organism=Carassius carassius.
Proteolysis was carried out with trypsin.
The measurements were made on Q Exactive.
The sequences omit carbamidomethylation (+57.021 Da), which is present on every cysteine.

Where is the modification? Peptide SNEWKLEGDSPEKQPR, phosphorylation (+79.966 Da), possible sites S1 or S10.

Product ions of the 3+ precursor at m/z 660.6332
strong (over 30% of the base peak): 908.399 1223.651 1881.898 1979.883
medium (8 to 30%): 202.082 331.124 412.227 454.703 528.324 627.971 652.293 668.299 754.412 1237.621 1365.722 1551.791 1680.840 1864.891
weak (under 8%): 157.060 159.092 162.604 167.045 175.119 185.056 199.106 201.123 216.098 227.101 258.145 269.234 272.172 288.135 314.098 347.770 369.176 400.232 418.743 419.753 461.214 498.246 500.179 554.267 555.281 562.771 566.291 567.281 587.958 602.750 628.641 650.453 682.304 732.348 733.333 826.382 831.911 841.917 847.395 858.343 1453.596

The modification resides on S10; written in full, SNEWKLEGDS(+79.97)PEKQPR. Evidence: b(2) at 202.082, b(3) at 331.124 and y(11) 2+ at 668.299. Fits S10. Does not fit S1.

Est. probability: 99%
Peak annotations: 1979.883 (parent) | 1551.791 (y(13)-H3PO4) | 1365.722 (y(12)-H3PO4) | 1237.621 (y(11)-H3PO4) | 754.412 (y(6)) | 1680.840 (y(14)-H3PO4) | 668.299 (y(11) 2+) | 627.971 (parent-H3PO4 3+) | 412.227 (y(7)-H3PO4 2+) | 528.324 (y(4)) | 202.082 (b(2)) | 331.124 (b(3)) | 272.172 (y(2)) | 732.348 (y(12) 2+) | 498.246 (y(9)-H3PO4 2+) | 159.092 (imm(W)) | 185.056 (b(2)-NH3) | 562.771 (y(10)-H3PO4 2+) | 400.232 (y(3)) | 314.098 (b(3)-NH3) | 461.214 (y(7) 2+) | 602.750 (y(10)-H2O 2+) | 175.119 (y(1)) | 500.179 (b(4)-NH3)